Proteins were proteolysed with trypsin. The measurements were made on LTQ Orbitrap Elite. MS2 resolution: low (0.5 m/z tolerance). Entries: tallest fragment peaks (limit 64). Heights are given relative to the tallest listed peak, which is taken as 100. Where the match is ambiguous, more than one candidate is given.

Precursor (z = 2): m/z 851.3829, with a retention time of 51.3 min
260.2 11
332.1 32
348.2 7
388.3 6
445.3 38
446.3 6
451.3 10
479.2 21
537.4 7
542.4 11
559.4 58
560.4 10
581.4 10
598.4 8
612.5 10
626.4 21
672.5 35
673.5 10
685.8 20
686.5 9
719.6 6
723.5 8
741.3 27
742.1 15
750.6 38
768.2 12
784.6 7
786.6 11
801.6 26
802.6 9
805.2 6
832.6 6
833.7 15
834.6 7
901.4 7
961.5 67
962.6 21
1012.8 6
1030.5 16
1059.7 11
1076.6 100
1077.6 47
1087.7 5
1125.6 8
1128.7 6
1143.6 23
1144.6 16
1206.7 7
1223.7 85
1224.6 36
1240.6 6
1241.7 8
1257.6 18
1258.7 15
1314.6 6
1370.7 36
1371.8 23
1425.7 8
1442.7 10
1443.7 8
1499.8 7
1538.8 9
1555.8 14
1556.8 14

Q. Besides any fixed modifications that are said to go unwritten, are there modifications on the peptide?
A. Yes. Mods: carbamidomethylation on C7.

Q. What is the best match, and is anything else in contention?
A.
1. MAEFFDC[Carbamidomethyl]ELNGQLK [99%]

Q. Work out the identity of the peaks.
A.
260.2 → y2
388.3 → y3
445.3 → y4
559.4 → y5
672.5 → y6
801.6 → y7
961.5 → y8
1076.6 → y9
1223.7 → y10
612.5 → y10^2
1370.7 → y11
685.8 → y11^2
1499.8 → y12
750.6 → y12^2
332.1 → b3
479.2 → b4
626.4 → b5
741.3 → b6
901.4 → b7
1030.5 → b8
1143.6 → b9
1257.6 → b10
1314.6 → b11
1442.7 → b12
1555.8 → b13
542.4 → y5-NH3
784.6 → y7-NH3
1206.7 → y10-NH3
723.5 → b6-H2O
1240.6 → b10-NH3
1425.7 → b12-NH3
1538.8 → b13-NH3
451.3 → a4
446.3 → y4 13C
560.4 → y5 13C
673.5 → y6 13C
742.1 → b6 13C
802.6 → y7 13C
962.6 → y8 13C
1077.6 → y9 13C
1144.6 → b9 13C
1224.6 → y10 13C
1258.7 → b10 13C
1371.8 → y11 13C
1443.7 → b12 13C
1556.8 → b13 13C

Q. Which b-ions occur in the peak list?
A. b3, b4, b5, b6, b7, b8, b9, b10, b11, b12 and b13.